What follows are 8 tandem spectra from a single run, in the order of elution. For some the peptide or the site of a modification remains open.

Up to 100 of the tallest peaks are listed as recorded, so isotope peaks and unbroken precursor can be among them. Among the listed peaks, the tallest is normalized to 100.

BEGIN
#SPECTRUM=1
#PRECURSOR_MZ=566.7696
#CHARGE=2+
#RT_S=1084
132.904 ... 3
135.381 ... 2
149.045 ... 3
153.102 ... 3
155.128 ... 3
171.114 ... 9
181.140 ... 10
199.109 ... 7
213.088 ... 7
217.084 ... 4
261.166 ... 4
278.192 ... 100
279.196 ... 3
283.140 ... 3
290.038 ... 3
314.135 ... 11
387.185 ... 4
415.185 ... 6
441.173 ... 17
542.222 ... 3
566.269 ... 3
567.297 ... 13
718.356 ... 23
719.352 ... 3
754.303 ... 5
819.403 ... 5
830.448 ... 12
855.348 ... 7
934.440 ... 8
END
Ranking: {"TPDTPNNDPR(+6.02)": "very high, 99%"}
Calculated mass: 1131.5252 Da; Mass error: -0.5 ppm
Peak labels: {"171.114": "a2", "181.140": "y1", "199.109": "b2", "213.088": "int(PD)", "217.084": "int(DT)", "261.166": "y2-NH3", "278.192": "y2", "279.196": "y2 13C", "314.135": "b3", "387.185": "a4", "415.185": "b4", "441.173": "int(PNND)", "718.356": "y6", "819.403": "y7", "855.348": "b8", "934.440": "y8"}

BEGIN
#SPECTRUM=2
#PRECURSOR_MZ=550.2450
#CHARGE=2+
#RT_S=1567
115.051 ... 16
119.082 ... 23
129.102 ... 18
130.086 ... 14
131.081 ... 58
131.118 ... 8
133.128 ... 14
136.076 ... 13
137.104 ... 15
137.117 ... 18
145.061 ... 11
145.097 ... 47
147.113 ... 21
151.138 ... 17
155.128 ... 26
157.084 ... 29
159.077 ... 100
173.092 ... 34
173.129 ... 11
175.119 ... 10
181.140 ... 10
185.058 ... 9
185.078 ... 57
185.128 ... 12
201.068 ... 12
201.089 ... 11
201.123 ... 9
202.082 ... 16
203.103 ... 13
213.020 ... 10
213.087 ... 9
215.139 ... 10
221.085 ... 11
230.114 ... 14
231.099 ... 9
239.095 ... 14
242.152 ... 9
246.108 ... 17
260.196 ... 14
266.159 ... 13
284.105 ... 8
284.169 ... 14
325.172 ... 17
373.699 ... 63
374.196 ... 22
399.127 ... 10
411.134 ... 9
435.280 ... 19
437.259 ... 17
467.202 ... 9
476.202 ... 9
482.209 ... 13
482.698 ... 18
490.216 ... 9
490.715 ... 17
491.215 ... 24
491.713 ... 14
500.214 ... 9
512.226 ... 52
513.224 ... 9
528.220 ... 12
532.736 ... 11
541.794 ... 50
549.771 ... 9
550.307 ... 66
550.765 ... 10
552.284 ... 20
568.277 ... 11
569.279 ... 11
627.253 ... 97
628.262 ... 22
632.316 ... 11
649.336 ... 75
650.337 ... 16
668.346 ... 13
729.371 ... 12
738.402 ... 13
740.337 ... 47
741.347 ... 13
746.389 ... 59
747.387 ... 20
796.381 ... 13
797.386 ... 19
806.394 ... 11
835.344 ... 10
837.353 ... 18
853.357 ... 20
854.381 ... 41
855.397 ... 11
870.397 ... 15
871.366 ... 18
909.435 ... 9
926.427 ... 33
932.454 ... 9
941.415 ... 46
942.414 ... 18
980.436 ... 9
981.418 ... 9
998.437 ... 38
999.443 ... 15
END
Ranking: {"TGSNIDC[+125.0477]EK[+8.0142]": "high, 90%"}
Peak labels: {"131.081": "a2", "137.117": "y1-H2O", "155.128": "y1", "159.077": "b2", "246.108": "b3", "266.159": "y2-H2O", "284.169": "y2", "490.715": "y8-H2O^2+", "512.226": "y3", "513.224": "y3 13C", "627.253": "y4", "628.262": "y4 13C", "740.337": "y5", "741.347": "y5 13C", "837.353": "y6-NH3", "854.381": "y6", "941.415": "y7", "942.414": "y7 13C", "998.437": "y8", "999.443": "y8 13C"}

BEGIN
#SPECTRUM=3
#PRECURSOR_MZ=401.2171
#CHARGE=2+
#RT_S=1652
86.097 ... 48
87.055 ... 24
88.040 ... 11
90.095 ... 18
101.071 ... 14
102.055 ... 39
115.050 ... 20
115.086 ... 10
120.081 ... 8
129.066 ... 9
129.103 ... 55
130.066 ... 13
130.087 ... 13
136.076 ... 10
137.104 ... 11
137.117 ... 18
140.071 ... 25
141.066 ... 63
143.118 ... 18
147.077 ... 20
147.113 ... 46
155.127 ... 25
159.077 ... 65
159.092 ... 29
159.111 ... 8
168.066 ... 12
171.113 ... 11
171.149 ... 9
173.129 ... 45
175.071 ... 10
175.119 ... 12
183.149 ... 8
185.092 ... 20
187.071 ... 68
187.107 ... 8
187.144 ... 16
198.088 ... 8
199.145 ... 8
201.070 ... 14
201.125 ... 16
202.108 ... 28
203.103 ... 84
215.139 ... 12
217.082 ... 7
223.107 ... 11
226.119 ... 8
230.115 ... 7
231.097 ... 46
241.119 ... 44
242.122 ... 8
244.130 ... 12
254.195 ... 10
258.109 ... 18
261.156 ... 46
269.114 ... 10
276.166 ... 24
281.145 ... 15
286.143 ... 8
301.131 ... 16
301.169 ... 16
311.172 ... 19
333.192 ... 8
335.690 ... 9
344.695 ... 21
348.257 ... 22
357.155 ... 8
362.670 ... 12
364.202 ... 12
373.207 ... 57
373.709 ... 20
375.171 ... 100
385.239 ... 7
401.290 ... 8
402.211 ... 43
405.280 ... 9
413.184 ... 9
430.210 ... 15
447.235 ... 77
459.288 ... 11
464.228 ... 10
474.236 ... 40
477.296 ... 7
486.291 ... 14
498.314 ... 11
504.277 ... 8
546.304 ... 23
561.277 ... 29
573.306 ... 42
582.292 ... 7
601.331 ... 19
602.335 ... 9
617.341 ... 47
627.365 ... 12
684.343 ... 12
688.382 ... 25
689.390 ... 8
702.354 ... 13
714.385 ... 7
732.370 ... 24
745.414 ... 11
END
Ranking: {"SSEMLVK(+8.01)": "moderate, 65%", "something else": "very low, 35%"}
Peak labels: {"86.097": "imm L/I", "102.055": "imm E", "137.117": "y1-H2O", "147.077": "a2", "155.127": "y1", "175.071": "b2", "254.195": "y2", "498.314": "y4", "627.365": "y5", "714.385": "y6"}

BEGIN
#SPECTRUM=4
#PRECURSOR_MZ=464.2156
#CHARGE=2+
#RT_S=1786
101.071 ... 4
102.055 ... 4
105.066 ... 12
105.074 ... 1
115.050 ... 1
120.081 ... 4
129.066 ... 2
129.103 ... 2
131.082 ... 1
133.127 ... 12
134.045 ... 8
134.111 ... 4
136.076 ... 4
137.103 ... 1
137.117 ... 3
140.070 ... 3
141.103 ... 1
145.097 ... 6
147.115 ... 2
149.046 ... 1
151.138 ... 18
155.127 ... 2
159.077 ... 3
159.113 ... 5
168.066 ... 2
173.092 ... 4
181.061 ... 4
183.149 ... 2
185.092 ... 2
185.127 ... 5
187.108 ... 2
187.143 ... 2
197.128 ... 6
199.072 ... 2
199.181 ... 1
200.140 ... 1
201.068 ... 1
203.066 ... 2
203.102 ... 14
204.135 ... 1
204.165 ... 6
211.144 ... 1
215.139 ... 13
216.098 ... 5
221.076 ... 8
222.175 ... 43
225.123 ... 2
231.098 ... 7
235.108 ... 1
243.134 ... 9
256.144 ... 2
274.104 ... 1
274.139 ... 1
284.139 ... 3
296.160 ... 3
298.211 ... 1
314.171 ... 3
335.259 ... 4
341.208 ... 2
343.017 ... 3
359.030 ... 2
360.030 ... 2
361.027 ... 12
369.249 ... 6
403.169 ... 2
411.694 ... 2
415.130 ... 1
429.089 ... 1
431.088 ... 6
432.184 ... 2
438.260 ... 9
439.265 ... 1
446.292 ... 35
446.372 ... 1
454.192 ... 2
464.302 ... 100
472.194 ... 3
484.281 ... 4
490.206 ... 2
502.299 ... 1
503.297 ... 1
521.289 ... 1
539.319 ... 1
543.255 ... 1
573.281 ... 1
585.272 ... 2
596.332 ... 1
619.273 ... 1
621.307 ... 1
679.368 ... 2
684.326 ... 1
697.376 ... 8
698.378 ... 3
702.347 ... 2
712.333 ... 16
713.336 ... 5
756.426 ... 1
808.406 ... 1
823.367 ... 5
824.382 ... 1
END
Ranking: {"SQC[+125.0477]DAIR[+10.0083]": "moderate, 80%", "something else": "very low, 20%"}
Peak labels: {"101.071": "imm Q", "185.127": "y1", "199.072": "b2-NH3", "216.098": "b2", "298.211": "y2", "369.249": "y3", "411.694": "y6-H2O^2+", "484.281": "y4", "712.333": "y5", "713.336": "y5 13C", "823.367": "y6-NH3"}

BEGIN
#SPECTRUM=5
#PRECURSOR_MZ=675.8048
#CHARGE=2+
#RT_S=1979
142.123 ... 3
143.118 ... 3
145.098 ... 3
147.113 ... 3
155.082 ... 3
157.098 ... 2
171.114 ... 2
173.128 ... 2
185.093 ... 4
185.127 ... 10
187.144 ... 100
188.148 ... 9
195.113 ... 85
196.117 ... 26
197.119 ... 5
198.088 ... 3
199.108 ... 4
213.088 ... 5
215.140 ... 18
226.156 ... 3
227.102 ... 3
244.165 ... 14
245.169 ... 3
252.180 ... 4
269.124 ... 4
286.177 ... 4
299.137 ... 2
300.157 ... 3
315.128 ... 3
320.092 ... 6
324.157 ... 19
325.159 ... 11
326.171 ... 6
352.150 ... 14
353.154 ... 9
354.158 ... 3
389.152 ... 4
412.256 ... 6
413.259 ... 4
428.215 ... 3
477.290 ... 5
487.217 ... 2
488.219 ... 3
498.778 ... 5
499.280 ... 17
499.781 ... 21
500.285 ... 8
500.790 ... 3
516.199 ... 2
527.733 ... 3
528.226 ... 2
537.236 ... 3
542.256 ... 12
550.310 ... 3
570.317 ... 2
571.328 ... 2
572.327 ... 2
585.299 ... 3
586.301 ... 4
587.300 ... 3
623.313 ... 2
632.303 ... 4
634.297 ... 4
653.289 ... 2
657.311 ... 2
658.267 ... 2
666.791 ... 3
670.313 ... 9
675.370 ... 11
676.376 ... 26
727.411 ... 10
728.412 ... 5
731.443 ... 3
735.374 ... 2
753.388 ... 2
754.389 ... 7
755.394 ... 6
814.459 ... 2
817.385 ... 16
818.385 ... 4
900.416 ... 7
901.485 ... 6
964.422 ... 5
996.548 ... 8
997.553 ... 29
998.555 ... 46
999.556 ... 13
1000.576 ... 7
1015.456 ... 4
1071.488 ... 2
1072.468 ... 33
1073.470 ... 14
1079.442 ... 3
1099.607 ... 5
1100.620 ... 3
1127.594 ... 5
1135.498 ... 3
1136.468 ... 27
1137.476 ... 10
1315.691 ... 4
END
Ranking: {"TIGDM(+15.99)FQNQDR(+10.01)": "very high, 99%"}
Calculated mass: 1349.5909 Da; Mass error: +3.0 ppm
Peak labels: {"185.127": "y1", "187.144": "a2", "188.148": "a2 13C", "215.140": "b2", "244.165": "a3", "245.169": "a3 13C", "300.157": "y2", "320.092": "int(GDM(+15.99))", "428.215": "y3", "542.256": "y4", "653.289": "y5-NH3", "666.791": "prec-H2O^2+", "670.313": "y5", "817.385": "y6", "818.385": "y6 13C", "900.416": "y7-CH4SO", "964.422": "y7", "1072.468": "y9-CH4SO", "1073.470": "y9-CH4SO 13C", "1079.442": "y8", "1136.468": "y9", "1137.476": "y9 13C"}

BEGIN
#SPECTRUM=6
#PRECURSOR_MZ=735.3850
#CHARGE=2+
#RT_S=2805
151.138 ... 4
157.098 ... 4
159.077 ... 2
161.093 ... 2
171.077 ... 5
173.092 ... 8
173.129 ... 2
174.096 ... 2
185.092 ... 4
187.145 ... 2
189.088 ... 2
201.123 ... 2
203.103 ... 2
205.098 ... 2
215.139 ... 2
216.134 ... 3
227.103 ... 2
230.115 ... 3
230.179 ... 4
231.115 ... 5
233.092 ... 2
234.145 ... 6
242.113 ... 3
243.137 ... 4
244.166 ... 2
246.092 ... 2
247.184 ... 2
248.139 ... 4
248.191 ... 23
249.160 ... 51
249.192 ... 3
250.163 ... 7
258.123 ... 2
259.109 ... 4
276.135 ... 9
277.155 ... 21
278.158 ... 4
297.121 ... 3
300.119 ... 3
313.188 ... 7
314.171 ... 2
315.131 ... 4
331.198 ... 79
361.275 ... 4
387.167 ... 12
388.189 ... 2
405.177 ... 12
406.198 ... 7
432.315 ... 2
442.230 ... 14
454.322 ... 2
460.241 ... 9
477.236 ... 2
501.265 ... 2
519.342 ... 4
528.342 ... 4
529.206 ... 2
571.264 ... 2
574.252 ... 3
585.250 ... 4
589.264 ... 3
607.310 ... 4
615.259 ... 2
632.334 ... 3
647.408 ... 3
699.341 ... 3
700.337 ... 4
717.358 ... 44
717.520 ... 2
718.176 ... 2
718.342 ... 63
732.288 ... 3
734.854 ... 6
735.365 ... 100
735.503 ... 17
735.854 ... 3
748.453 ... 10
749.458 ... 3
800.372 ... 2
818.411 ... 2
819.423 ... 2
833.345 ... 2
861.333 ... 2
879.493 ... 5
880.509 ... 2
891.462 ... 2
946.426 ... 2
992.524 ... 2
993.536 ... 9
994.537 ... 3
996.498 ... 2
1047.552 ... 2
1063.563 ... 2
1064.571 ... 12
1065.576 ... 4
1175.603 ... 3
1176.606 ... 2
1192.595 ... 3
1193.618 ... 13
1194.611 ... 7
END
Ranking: {"YLEANMTQSALPK(+4.03)": "very high, 99%"}
Calculated mass: 1468.7534 Da; Mass error: +1.4 ppm
Peak labels: {"151.138": "y1", "230.179": "y2-H2O", "248.191": "y2", "249.160": "a2", "249.192": "y2 13C", "250.163": "a2 13C", "277.155": "b2", "278.158": "b2 13C", "297.121": "int(EAN-H2O)", "314.171": "int(LEA)", "315.131": "int(EAN)", "361.275": "y3", "388.189": "b3-H2O", "406.198": "b3", "432.315": "y4", "477.236": "b4", "519.342": "y5", "574.252": "b5-NH3", "647.408": "y6", "748.453": "y7", "749.458": "y7 13C", "879.493": "y8", "993.536": "y9", "994.537": "y9 13C", "1047.552": "y10-NH3", "1064.571": "y10", "1065.576": "y10 13C", "1175.603": "y11-H2O", "1176.606": "y11-H2O 13C", "1193.618": "y11"}

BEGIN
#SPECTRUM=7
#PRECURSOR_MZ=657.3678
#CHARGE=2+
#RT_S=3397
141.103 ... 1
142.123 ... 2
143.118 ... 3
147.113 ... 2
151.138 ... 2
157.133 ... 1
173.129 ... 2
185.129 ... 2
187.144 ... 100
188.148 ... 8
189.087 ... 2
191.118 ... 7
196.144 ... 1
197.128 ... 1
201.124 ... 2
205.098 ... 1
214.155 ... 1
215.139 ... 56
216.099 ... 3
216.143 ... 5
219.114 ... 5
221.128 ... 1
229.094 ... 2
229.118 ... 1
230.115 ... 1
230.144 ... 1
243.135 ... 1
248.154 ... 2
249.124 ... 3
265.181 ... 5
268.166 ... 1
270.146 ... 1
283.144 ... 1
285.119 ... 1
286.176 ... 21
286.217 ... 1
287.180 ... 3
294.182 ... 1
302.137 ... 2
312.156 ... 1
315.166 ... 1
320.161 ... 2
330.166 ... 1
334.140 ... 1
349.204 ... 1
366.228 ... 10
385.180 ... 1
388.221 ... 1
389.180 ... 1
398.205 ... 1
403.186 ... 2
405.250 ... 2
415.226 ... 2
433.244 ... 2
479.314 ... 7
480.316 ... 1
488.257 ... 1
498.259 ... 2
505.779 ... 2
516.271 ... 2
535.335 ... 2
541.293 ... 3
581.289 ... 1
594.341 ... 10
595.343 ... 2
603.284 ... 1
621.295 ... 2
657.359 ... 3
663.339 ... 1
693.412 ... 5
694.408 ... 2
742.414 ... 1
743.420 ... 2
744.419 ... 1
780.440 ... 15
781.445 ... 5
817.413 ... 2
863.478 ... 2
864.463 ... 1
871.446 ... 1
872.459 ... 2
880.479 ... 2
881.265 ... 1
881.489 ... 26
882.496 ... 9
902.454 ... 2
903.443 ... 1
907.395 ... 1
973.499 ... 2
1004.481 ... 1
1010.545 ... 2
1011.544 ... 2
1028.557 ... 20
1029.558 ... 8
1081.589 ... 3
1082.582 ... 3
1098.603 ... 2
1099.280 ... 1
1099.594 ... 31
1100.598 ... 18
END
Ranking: {"TLAFTSVDLTNK(+4.03)": "very high, 99%"}
Calculated mass: 1312.7176 Da; Mass error: +2.6 ppm
Peak labels: {"151.138": "y1", "157.133": "int(LA-CO)", "185.129": "int(LA)", "187.144": "a2", "188.148": "a2 13C", "189.087": "int(TS)", "191.118": "int(AF-CO)", "197.128": "b2-H2O", "201.124": "int(DL-CO)", "215.139": "b2", "216.099": "int(TN)", "216.143": "b2 13C", "219.114": "int(AF)", "221.128": "int(FT-CO)", "229.118": "int(DL)", "248.154": "y2-NH3", "249.124": "int(FT)", "265.181": "y2", "268.166": "b3-H2O", "286.176": "b3", "287.180": "b3 13C", "302.137": "int(SVD)", "312.156": "int(DLT-H2O)", "320.161": "int(AFT)", "330.166": "int(DLT)", "349.204": "y3-NH3", "366.228": "y3", "403.186": "int(TSVD)", "405.250": "a4", "433.244": "b4", "479.314": "y4", "480.316": "y4 13C", "505.779": "y9-H2O^2+", "541.293": "y10-H2O^2+", "594.341": "y5", "595.343": "y5 13C", "693.412": "y6", "780.440": "y7", "781.445": "y7 13C", "817.413": "b8-H2O", "863.478": "y8-H2O", "864.463": "y8-NH3", "881.489": "y8", "882.496": "y8 13C", "1010.545": "y9-H2O", "1011.544": "y9-H2O 13C", "1028.557": "y9", "1029.558": "y9 13C", "1081.589": "y10-H2O", "1099.594": "y10", "1100.598": "y10 13C"}

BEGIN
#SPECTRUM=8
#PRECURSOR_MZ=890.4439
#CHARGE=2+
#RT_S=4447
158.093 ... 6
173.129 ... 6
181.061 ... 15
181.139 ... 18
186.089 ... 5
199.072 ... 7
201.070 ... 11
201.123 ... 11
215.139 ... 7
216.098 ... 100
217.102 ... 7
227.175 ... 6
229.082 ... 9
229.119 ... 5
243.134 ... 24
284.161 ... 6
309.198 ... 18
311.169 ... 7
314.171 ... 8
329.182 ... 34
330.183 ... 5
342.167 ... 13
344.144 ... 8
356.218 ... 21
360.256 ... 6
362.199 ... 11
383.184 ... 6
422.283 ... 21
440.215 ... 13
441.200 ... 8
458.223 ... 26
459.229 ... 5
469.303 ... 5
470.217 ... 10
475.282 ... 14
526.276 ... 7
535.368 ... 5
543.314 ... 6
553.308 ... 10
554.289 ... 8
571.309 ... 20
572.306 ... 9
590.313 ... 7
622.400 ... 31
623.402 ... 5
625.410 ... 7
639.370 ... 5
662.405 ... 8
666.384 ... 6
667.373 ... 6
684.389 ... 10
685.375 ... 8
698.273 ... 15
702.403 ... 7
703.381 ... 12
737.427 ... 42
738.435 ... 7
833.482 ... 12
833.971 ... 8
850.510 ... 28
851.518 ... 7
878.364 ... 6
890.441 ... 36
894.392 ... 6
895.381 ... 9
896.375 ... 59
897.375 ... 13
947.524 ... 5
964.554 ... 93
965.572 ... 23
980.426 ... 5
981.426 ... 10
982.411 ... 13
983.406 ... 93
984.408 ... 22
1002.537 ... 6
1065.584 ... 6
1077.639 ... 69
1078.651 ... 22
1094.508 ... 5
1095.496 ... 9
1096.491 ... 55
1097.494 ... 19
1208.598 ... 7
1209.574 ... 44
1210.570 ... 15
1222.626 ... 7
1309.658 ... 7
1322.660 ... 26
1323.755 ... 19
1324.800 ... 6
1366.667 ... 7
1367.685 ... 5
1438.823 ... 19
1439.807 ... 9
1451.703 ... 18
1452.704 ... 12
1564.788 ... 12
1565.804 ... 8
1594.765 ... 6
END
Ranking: {"SQLELLISPTC[+125.0477]SC[+125.0477]K[+8.0142]": "high, 90%"}
Peak labels: {"173.129": "int(IS-CO)", "199.072": "b2-NH3", "201.123": "int(IS)", "215.139": "int(LE-CO)", "216.098": "b2", "217.102": "b2 13C", "227.175": "int(LL)", "243.134": "int(LE)", "311.169": "b3-H2O", "329.182": "b3", "330.183": "b3 13C", "356.218": "int(LEL)", "383.184": "y2", "440.215": "b4-H2O", "441.200": "b4-NH3", "458.223": "b4", "459.229": "b4 13C", "469.303": "int(LELL)", "470.217": "y3", "543.314": "a5", "571.309": "b5", "666.384": "b6-H2O", "667.373": "b6-NH3", "684.389": "b6", "698.273": "y4", "878.364": "y6-H2O", "890.441": "prec^2+", "896.375": "y6", "897.375": "y6 13C", "983.406": "y7", "984.408": "y7 13C", "1065.584": "b10-NH3", "1096.491": "y8", "1097.494": "y8 13C", "1209.574": "y9", "1210.570": "y9 13C", "1322.660": "y10", "1451.703": "y11", "1452.704": "y11 13C", "1564.788": "y12", "1565.804": "y12 13C"}

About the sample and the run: The sample was sourced from Homo sapiens. The study asks how cells tolerate RNA damage caused by the chemotherapeutic nucleoside analogue azacytidine, and identifies RNF25 as a resistance factor and GCN1/GCN2 as mediators of the integrated stress response. Triple-SILAC-labelled HAP1 cells of different genotypes (control AAVS, RNF25, GCN1 or GCN2 knockout) were treated with cytidine or azacytidine for 4 hours. Labels were pooled, and ubiquitylome (diGly) and phosphoproteome enrichments were analysed. SILAC HAP1 lysates (RIPA, 500 mM NaCl, sonication) pooled 1:1:1, acetone precipitated, trypsin digested; diGly antibody or TiO2 enrichment, SCX fractionation, StageTips; nanoLC C18 55 cm, DDA top15 HCD on Orbitrap. Conditions of this sample: strain: HAP1; material: cells; dose: 5 µM; time: 4 hours; extract: diGly (ubiquitin remnant) peptide enrichment. Proteins were digested with trypsin. Peptides were fragmented with HCD and the spectra were recorded on Q Exactive Plus.